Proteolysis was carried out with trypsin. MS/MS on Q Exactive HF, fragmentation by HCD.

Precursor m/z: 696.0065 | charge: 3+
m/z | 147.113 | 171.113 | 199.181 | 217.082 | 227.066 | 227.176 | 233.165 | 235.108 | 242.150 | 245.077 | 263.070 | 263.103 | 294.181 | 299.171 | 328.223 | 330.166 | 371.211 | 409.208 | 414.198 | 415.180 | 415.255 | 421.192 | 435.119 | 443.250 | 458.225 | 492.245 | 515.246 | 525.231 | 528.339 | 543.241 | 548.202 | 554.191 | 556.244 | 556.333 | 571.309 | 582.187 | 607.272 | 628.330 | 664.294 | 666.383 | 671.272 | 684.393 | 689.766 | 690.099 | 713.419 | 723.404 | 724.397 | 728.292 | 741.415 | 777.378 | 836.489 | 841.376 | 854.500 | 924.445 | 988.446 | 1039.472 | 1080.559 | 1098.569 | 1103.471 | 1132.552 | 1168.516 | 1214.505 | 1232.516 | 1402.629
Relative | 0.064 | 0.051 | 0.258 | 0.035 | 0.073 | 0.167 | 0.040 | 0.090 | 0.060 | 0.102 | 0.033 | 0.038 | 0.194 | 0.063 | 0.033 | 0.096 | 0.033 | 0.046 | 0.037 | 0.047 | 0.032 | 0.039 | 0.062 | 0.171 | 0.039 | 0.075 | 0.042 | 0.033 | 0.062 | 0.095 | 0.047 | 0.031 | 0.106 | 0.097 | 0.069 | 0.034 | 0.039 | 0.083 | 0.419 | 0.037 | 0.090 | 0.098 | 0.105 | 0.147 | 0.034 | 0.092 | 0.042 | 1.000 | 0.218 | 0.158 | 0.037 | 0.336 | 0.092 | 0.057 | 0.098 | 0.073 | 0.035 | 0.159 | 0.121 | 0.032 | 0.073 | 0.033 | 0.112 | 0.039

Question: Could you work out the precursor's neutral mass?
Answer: The neutral mass is 2084.998 Da, from (m/z − 1.00728) × 3.

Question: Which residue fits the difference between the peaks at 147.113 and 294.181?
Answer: Gap 147.068: phenylalanine (F), residue mass 147.068.

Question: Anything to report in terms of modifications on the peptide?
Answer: Affirmative: oxidation on M15.

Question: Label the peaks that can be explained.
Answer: 147.113 is y1, 171.113 is int GI, 199.181 is a2, 217.082 is int TD, 227.066 is int ED-H2O, 227.176 is b2, 235.108 is int DF-CO, 242.150 is int IQ, 245.077 is int ED, 263.070 is int DM[Oxidation], 263.103 is int DF, 294.181 is y2, 299.171 is int IQG, 328.223 is b3, 330.166 is int LTD, 409.208 is y3, 414.198 is int DIQG, 415.180 is int GIED, 415.255 is a4, 421.192 is y7^2, 435.119 is int GDM[Oxidation]D, 443.250 is b4, 458.225 is int TDIQ, 492.245 is y4-CH4SO, 528.339 is a5, 556.244 is y4, 556.333 is b5, 607.272 is y5-CH4SO, 664.294 is y11-H2O^2, 666.383 is b6-H2O, 671.272 is y5, 684.393 is b6, 713.419 is a7, 723.404 is b7-H2O, 728.292 is y6, 741.415 is b7, 777.378 is y7-CH4SO, 836.489 is b8-H2O, 841.376 is y7, 854.500 is b8, 924.445 is y8-CH4SO, 988.446 is y8, 1039.472 is y9-CH4SO, 1080.559 is b10-H2O, 1098.569 is b10, 1103.471 is y9, 1168.516 is y10-CH4SO, 1214.505 is y10-H2O, 1232.516 is y10, 1402.629 is y12

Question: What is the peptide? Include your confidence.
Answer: ILTDIQGIEDFLGDM[Oxidation]DFK - 99%

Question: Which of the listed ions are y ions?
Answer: y1, y2, y3, y4, y5, y6, y7, y8, y9, y10 and y12.